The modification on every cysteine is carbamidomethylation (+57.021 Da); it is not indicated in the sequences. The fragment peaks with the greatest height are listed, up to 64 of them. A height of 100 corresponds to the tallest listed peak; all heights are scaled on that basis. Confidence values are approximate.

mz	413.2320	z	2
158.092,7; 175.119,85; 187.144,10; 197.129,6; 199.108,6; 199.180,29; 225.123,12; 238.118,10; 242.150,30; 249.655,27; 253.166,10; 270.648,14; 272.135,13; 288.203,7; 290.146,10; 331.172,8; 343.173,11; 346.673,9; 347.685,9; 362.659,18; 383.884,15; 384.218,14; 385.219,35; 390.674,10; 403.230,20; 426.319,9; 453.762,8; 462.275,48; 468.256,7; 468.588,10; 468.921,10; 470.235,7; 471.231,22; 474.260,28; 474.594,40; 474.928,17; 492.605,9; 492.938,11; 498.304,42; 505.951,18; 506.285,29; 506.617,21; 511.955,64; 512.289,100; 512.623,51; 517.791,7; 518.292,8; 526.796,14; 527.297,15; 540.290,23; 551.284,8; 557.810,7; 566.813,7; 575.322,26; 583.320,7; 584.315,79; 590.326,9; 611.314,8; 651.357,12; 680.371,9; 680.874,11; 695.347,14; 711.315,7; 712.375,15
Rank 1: LQLQAD(-h2o)R
Confidence in the match: fairly confident
Modifications: dehydration on D6
Chemical formula: C35H60N12O11
Backbone bonds with an ion: 6 of 6
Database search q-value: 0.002
Measured neutral mass: 824.449 Da
Order not shown by the fragments: none
Annotation: y1-NH3 (158.092); y1 (175.119); b2-NH3 (225.123); b2 (242.150); y2 (272.135); y3 (343.173); y6-H2O²⁺ (347.685); y4 (471.231); y5 (584.315); y6-NH3 (695.347); y6 (712.375)

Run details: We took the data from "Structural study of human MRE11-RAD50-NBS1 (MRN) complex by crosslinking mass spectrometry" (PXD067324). The biological material was derived from Homo sapiens. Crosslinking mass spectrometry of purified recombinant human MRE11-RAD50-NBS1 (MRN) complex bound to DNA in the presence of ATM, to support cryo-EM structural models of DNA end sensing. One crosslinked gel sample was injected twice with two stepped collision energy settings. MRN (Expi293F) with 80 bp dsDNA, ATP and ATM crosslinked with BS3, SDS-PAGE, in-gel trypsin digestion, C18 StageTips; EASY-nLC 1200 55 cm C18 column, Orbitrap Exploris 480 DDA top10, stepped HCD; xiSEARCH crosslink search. Conditions of this sample: material: purified recombinant MRN complex with ATM and DNA; strain: Expi293F (expression host); treatment: BS3 crosslinking with 80 bp dsDNA, ATP and ATM; extract: in-gel trypsin digest. Enzyme: trypsin. Measured on Orbitrap Exploris 480. Fragments with a clear isotope pattern were recalculated as singly charged ions.